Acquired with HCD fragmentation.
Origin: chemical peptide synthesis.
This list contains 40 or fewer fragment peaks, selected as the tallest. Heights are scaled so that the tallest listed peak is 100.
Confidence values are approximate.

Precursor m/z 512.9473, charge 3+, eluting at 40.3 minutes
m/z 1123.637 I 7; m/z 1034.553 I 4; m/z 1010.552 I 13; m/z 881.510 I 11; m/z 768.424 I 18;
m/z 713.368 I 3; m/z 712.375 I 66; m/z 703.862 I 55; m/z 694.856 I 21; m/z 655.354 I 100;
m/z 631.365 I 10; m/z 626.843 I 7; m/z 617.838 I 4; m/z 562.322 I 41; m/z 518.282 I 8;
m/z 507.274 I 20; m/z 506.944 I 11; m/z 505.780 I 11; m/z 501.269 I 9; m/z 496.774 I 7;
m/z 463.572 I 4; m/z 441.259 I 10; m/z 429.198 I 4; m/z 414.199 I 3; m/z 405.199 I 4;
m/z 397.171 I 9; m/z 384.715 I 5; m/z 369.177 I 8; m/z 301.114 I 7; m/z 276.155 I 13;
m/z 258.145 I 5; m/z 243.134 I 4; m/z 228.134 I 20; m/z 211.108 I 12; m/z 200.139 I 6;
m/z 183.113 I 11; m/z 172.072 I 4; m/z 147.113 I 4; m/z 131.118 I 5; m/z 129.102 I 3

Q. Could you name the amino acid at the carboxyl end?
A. Lysine, written K.

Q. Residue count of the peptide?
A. Length: 13 residues.

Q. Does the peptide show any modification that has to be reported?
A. No, nothing to report.

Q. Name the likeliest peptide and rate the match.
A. LNGEIEIHLLEEK [near certain, 99%]

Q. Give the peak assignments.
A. 129.102 y1-H2O; 147.113 y1; 172.072 internal-NG; 200.139 a2; 211.108 b2-NH3; 228.134 b2; 243.134 internal-EI; 258.145 y2-H2O; 276.155 y2; 301.114 internal-NGE; 384.715 y6^2; 397.171 b4-NH3; 405.199 y3; 414.199 b4; 429.198 internal-GEIE; 441.259 y7^2; 496.774 y8-H2O^2; 501.269 b9-H2O^2; 505.780 y8^2; 506.944 parent-H2O^3; 507.274 parent-NH3^3; 518.282 y4; 562.322 y9^2; 617.838 y10-H2O^2; 626.843 y10^2; 631.365 y5; 655.354 y11^2; 703.862 y12-NH3^2; 712.375 y12^2; 768.424 y6; 881.510 y7; 1010.552 y8; 1123.637 y9

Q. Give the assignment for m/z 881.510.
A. m/z 881.510 is labelled y7, which refers to the last 7 residues (IHLLEEK), charge 1+.

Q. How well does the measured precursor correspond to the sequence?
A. That is an error of +0.4 ppm, since the calculated m/z is 512.9471.

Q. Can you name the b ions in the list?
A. b2 and b4.